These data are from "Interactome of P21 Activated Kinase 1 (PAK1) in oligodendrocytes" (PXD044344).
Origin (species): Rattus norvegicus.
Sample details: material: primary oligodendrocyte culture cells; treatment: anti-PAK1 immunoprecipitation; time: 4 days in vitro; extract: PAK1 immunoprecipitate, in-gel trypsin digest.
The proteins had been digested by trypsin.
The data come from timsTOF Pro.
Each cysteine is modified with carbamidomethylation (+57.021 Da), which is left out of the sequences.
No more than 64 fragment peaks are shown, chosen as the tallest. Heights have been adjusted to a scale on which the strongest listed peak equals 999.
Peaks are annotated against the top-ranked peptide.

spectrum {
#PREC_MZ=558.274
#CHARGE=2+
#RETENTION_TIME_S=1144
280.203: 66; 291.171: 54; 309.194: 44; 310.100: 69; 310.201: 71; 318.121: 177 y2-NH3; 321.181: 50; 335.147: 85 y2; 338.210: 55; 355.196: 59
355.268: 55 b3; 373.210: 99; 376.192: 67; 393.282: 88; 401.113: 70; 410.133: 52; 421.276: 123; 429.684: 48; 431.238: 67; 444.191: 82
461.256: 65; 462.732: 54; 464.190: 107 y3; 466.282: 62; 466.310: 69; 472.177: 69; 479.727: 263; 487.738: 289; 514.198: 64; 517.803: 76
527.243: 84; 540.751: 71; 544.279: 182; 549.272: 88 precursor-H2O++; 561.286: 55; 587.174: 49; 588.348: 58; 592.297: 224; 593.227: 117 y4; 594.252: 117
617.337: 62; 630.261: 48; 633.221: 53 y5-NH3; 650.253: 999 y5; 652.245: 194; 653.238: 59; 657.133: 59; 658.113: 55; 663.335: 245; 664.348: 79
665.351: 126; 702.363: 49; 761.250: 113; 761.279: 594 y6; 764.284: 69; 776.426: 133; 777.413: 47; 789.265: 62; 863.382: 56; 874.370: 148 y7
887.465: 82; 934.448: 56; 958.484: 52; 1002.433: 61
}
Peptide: KLLE[-18.0106]GEECR - 90%
Modified residues: dehydration on E4
Chemical formula: C46H78N14O16S
Intensity explained: 34%
Backbone bonds with an ion: 6 of 8